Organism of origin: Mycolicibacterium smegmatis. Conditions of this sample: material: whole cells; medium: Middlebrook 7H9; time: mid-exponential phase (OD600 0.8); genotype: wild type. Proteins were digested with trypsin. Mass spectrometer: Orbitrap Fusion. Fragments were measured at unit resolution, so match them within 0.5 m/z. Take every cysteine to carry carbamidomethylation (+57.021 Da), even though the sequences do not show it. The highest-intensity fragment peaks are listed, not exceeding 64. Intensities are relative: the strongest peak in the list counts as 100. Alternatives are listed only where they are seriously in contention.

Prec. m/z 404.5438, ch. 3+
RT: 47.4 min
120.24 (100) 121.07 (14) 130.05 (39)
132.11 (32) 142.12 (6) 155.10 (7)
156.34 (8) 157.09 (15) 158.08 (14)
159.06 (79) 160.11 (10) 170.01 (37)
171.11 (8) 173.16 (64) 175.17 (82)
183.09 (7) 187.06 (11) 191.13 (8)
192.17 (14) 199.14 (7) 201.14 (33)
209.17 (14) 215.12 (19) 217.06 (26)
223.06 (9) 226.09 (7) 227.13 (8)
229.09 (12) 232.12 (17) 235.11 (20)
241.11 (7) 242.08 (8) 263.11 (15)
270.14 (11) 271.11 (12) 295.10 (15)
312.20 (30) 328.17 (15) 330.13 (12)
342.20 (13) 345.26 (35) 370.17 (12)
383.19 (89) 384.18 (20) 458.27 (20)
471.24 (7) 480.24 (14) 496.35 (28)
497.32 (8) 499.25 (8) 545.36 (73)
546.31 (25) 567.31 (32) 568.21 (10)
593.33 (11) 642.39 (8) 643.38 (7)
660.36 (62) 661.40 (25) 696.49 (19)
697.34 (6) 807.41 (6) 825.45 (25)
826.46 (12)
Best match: WTVEEAIAHR (99%)
Modifications: none; Calculated monoisotopic mass: 1210.6095 Da; Error: +0.1 ppm; Intensity explained: 34%; Organism: Mycolicibacterium smegmatis; Neutral mass: 1210.610 Da
Matched peaks: 157.09 -> y1-H2O or y2²⁺, 159.06 -> immonium W, 175.17 -> y1, 192.17 -> y3²⁺, 270.14 -> b2-H2O, 312.20 -> y2, 383.19 -> y3, 384.18 -> y3+i, 496.35 -> y4, 497.32 -> y4+i, 567.31 -> y5, 568.21 -> y5+i, 696.49 -> y6, 697.34 -> y6+i, 807.41 -> y7-H2O, 825.45 -> y7, 826.46 -> y7+i